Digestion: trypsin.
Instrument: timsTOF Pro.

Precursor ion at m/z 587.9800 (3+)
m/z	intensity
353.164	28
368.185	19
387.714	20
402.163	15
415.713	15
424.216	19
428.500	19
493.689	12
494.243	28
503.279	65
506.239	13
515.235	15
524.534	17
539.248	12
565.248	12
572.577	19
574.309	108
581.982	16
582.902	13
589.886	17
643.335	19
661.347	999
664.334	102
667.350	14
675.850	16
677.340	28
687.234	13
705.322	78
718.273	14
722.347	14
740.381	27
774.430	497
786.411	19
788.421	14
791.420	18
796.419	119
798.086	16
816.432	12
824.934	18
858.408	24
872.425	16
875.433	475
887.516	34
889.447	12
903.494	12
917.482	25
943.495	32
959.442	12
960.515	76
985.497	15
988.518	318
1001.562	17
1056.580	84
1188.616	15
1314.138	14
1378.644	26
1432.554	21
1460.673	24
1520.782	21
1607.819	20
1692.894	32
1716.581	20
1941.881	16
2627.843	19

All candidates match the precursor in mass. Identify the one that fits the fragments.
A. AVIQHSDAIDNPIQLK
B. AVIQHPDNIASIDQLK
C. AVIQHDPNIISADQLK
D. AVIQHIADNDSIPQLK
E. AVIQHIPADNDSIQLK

AVIQHDPNIISADQLK, labeled C. Matches (b and y ions) = 2 for A, 9 for B, 13 for C, 2 for D and 2 for E.

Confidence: 99%
Peak identities:
m/z 387.71: y(7) 2+
m/z 503.28: y(4)
m/z 574.31: y(5)
m/z 581.98: precursor-H2O 3+
m/z 643.34: y(6)-H2O
m/z 661.35: y(6)
m/z 664.33: b(6)
m/z 675.85: y(12) 2+
m/z 774.43: y(7)
m/z 796.42: y(14) 2+
m/z 858.41: b(8)-NH3
m/z 875.43: b(8)
m/z 887.52: y(8)
m/z 960.52: a(9)
m/z 988.52: b(9)
m/z 1001.56: y(9)
m/z 1188.62: b(11)